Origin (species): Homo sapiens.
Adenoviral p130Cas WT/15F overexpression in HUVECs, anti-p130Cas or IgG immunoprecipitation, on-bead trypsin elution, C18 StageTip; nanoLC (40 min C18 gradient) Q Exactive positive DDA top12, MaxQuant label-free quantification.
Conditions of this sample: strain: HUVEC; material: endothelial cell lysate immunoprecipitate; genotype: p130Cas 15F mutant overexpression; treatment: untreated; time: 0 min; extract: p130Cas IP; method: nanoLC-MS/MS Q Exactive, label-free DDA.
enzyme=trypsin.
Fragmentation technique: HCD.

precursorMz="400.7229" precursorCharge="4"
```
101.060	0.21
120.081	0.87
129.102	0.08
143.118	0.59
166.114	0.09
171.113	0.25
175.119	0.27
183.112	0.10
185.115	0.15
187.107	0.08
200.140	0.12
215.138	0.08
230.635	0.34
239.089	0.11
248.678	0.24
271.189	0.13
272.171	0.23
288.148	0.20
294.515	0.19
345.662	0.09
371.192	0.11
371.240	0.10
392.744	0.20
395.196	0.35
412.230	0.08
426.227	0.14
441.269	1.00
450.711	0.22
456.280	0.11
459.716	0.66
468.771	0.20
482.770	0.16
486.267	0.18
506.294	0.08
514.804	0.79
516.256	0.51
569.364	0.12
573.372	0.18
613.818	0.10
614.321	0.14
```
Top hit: LKDVLLQ[Deamidated]VDDERR (99%)
Mods: deamidation on Q7
Formula: C68H118N20O24
Share of listed intensity explained: 43%
Protein match: Myosin-9 (MYH9, P35579)
Position in protein: 1844-1856
Measured neutral mass: 1598.862 Da
Peak assignments: 166.114 y2++; 175.119 y1; 230.635 y3++; 288.148 y4++; 345.662 y5++; 395.196 y6++; 441.269 internal DVLL; 450.711 y7-H2O++; 456.280 b4; 459.716 y7++; 516.256 y8++; 569.364 b5; 613.818 y10-NH3++; 614.321 y10-NH3++ isotope